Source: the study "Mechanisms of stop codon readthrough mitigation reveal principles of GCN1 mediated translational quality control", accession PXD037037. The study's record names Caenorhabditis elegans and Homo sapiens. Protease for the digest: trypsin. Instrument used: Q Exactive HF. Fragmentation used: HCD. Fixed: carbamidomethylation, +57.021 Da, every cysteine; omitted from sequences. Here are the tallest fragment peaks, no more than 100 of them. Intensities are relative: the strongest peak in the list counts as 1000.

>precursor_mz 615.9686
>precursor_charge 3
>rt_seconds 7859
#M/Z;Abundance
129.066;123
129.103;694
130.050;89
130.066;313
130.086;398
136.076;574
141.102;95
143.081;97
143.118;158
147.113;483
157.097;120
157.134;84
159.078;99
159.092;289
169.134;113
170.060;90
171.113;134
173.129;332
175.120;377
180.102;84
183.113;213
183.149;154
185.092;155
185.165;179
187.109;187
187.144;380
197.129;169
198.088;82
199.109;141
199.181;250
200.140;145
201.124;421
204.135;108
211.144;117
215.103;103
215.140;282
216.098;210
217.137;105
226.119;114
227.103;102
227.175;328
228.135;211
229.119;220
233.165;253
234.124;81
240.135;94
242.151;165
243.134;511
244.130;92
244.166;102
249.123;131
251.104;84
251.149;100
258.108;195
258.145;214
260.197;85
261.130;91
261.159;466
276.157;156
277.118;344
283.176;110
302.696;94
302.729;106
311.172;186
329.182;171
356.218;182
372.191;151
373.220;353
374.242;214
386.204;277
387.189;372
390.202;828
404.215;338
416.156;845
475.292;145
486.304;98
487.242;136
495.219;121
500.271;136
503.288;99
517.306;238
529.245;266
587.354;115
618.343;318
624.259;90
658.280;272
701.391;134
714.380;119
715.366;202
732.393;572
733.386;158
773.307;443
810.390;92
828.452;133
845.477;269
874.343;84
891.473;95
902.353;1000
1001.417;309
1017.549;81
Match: DYHLEDEVLNTIQEK [0.99]
Modifications: none
Formula: C80H124N20O30
Precursor mass error: +2.6 ppm
Explained intensity: 43%
Cleavages seen: 12 of 14
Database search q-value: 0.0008
Protein's organism: Caenorhabditis elegans
Precursor neutral mass: 1844.884 Da
Order not fixed by the main ion series: D1-H3
Fragment annotation: b7 = 902.353 | b3 = 416.156 | y1-H2O = 129.103 | immonium Y = 136.076 | y6 = 732.393 | y1 = 147.113 | b6 = 773.307 | y1-NH3 = 130.086 | y3-NH3 = 387.189 | y3 = 404.215 | y5 = 618.343 | y2-NH3^2+ = 130.066 | b8 = 1001.417 | y3-H2O = 386.204 | b5 = 658.280 | y7 = 845.477 | b4 = 529.245 | y4 = 517.306 | y2-H2O = 258.145 | y6-NH3 = 715.366 | int LNT-H2O = 311.172 | int LNT = 329.182 | y2 = 276.157 | y4-NH3 = 500.271 | y7-NH3 = 828.452 | int HLED = 495.219 | y6-H2O = 714.380 | a2 = 251.104